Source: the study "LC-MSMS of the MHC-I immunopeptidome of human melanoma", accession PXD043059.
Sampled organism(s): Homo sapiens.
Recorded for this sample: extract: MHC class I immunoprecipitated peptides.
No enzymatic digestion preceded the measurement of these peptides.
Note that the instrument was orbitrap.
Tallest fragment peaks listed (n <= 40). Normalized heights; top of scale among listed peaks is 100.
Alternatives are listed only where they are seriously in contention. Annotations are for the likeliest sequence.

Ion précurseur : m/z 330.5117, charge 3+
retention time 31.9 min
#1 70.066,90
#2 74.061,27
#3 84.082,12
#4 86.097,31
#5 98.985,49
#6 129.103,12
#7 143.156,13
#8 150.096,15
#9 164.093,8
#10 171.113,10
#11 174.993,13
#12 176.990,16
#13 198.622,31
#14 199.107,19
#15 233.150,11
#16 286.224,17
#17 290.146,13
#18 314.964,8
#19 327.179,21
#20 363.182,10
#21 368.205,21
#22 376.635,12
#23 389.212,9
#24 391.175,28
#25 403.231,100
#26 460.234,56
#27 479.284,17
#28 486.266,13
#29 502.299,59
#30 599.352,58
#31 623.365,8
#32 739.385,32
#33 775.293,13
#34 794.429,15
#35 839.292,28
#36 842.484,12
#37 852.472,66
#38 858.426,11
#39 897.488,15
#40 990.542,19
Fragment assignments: y3 +RDL = 403.231 | y4 +V = 502.299 | y5 +P = 599.352 | y7 +RS = 842.484 | b3 +M(ox)RS = 391.175 | b7 = 858.426 | b3-CH4SO = 327.179 | b7-CH4SO = 794.429 | a3 = 363.182 | imm. P = 70.066 | imm. L/I = 86.097
Match: M(ox)RSPVRDL
Assignment confidence: very high, 99%
Molecular formula: C40H72N14O13S
Measured neutral mass: 988.513 Da
Stretches of unproven order: R2-S3, R6-D7